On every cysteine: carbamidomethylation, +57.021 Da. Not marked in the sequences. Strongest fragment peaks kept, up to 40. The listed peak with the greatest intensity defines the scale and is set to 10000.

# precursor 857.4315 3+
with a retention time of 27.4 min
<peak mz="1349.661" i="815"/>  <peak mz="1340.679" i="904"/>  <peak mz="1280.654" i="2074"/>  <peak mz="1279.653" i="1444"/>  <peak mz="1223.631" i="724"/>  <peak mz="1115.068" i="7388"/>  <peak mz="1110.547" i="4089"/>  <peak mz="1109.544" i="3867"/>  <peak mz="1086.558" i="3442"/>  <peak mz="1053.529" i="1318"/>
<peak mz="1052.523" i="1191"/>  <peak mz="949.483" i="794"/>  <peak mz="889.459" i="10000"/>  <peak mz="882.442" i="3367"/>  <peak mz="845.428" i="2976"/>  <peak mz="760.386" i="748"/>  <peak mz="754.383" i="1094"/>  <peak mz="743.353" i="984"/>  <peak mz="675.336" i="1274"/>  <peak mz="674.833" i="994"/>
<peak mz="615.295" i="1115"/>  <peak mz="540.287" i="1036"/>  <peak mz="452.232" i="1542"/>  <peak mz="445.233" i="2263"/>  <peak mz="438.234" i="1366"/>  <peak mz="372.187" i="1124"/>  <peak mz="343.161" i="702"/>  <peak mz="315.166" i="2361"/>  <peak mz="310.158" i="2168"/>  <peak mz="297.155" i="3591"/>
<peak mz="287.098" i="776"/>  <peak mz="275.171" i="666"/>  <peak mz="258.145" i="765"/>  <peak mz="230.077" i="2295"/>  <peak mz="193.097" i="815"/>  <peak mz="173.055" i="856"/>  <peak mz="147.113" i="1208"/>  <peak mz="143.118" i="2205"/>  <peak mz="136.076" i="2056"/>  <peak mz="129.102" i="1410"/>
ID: GDGIGPTRQPPSQGLGYPK(bio)YQK
Posterior probability: 90%
Modified residues: biotinylation on K19
Formula: C114H176N32O34S
Calculated mass: 2569.2747 Da
Share of listed intensity explained: 63%
Backbone bonds with an ion: 13 of 21
Fragment ions: 129.10 y1-H2O, 136.08 imm. Y, 147.11 y1, 173.06 b2, 230.08 b3, 258.15 y2-NH3, 275.17 y2, 315.17 a4, 343.16 b4, 438.23 y3, 445.23 y5^2+, 452.23 internal PK(bio), 615.30 internal YPK(bio), 674.83 b14^2+, 675.34 b14^2+ M+1, 743.35 internal PK(bio)YQ, 754.38 b8, 882.44 b9, 889.46 y5, 1052.52 y6, 1053.53 y6 M+1, 1109.54 y7, 1110.55 y7 M+1, 1279.65 y9, 1280.65 y9 M+1

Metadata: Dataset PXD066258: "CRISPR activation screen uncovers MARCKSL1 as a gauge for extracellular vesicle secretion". Organism(s): Homo sapiens. Protease: trypsin. Precursors were fragmented using HCD.